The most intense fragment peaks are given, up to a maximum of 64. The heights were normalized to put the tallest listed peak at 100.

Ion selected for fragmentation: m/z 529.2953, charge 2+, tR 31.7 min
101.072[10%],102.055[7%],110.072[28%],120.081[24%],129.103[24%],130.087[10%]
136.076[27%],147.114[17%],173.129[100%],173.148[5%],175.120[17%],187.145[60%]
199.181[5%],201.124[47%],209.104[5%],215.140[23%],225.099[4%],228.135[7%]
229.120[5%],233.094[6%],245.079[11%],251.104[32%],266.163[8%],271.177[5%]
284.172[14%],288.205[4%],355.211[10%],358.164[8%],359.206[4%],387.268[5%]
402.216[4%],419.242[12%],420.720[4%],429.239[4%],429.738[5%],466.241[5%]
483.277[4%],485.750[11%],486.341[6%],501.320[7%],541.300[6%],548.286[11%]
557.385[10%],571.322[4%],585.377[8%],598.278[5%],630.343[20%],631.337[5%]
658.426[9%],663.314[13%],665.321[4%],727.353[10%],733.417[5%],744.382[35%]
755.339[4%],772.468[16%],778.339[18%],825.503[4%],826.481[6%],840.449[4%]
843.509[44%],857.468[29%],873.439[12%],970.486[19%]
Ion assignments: 147.114 [y1 +K]; 284.172 [y2 +H]; 355.211 [y3 +A]; 630.343 [y5 +FQ]; 744.382 [y6 +N]; 857.468 [y7 +L]; 429.239 [y7²⁺]; 201.124 [b2 +SL]; 129.103 [y1-H2O]; 130.087 [y1-NH3]; 266.163 [y2-H2O]; 466.241 [y4-NH3]; 727.353 [y6-NH3]; 840.449 [y7-NH3]; 420.720 [y7-NH3²⁺]; 173.129 [a2]; 209.104 [AH internal]; 228.135 [LN internal]; 101.072 [immonium Q]; 110.072 [immonium H]; 120.081 [immonium F]
Best match: SLLNFQAHK
Confidence: 99%
Other candidates: n/a
Modified residues: none | Calculated mass: 1056.5716 Da | Error: +4.2 ppm | Backbone bonds with an ion: 6 of 8 | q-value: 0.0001 | Organism: Saccharomyces cerevisiae | Precursor neutral mass: 1056.576 Da | Residues the ladder does not order: S1-L2, F5-Q6
Likely co-fragmented peptide: DYDDEPFR (2+, m/z 528.72): 175.120 [y1]; 419.242 [y3]; 548.286 [y4]; 663.314 [y5]; 778.339 [y6]

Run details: The material is from Saccharomyces cerevisiae. Experimental condition: material: mitochondria; genotype: fmp40 deletion; method: Orbitrap Exploris 480, DDA positive mode. The protease here was trypsin. Fragmentation mode: HCD.